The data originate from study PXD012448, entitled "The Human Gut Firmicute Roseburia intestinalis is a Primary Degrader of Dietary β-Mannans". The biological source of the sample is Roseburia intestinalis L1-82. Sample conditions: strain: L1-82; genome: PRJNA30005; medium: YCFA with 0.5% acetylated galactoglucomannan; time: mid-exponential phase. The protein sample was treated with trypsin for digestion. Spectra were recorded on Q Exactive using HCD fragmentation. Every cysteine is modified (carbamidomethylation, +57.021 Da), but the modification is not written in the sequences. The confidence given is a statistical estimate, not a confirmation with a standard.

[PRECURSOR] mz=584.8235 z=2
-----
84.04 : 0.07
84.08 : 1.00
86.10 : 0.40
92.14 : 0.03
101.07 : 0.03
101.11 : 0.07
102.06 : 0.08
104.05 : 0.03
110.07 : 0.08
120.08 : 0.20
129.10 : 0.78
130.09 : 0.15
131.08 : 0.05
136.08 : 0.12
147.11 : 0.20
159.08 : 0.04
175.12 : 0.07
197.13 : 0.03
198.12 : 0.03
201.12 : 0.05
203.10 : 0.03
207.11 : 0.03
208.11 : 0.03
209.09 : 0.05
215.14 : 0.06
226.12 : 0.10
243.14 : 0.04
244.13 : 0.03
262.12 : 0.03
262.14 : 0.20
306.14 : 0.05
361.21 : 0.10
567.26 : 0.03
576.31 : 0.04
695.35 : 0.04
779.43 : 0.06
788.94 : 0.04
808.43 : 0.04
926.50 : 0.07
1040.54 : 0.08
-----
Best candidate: KNFSAFIVDK
Confidence: near certain
PTMs: none | Elemental formula: C55H85N13O15 | Mass error: +3.1 ppm | Cleavages seen: 7 of 9 | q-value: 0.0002 | Protein match: Acyl-CoA dehydrogenase, C-terminal domain protein (bcd, C7G575) | Position in protein: 184-193 | Organism: Roseburia intestinalis | Order not shown by the fragments: S4-F6
Marked peaks:
147.11,y1
262.14,y2
361.21,y3
779.43,y7
926.50,y8
1040.54,y9
243.14,b2
695.35,b6
808.43,b7
129.10,y1-H2O
130.09,y1-NH3
244.13,y2-H2O
226.12,b2-NH3
101.11,a1
576.31,precursor-NH3++
306.14,internal FSA
84.08,imm K-NH3
86.10,imm L/I
120.08,imm F